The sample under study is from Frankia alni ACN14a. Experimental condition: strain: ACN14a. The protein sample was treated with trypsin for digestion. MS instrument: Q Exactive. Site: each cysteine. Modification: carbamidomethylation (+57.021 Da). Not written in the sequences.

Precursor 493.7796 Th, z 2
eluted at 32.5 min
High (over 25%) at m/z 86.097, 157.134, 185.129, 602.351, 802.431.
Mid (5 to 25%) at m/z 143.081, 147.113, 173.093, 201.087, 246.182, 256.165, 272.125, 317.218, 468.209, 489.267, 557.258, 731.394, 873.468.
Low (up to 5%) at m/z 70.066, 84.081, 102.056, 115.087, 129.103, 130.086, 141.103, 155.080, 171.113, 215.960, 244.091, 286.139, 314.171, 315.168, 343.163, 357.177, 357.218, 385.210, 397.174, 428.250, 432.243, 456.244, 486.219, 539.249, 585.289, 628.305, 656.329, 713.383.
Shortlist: {"LAAELGDAVK": "very strong"}
Modifications: none; Calculated mass: 985.5444 Da; Precursor error: +0.2 ppm; Backbone bonds with an ion: 9 of 9; Source protein: 3-hydroxyacyl-CoA dehydrogenase type II (Short-chain type dehydrogenase/reductase) (FRAAL3518, Q0RJZ9); Residues the ladder does not order: none
Assigned peaks: y1 147.11, y2 246.18, y3 317.22, y4 432.24, y5 489.27, y6 602.35, y7 731.39, y8 802.43, y9 873.47, b2 185.13, b3 256.17, b4 385.21, y1-H2O 129.10, y1-NH3 130.09, y7-H2O 713.38, a2 157.13, internal AA-CO 115.09, internal AA 143.08, internal LG 171.11, internal AE-CO 173.09, internal AE 201.09, internal GDA 244.09, internal AAE 272.13, internal LGD 286.14, internal AEL 314.17, internal GDAV 343.16, internal LGDA 357.18, imm K-NH3 84.08, imm L/I 86.10, imm E 102.06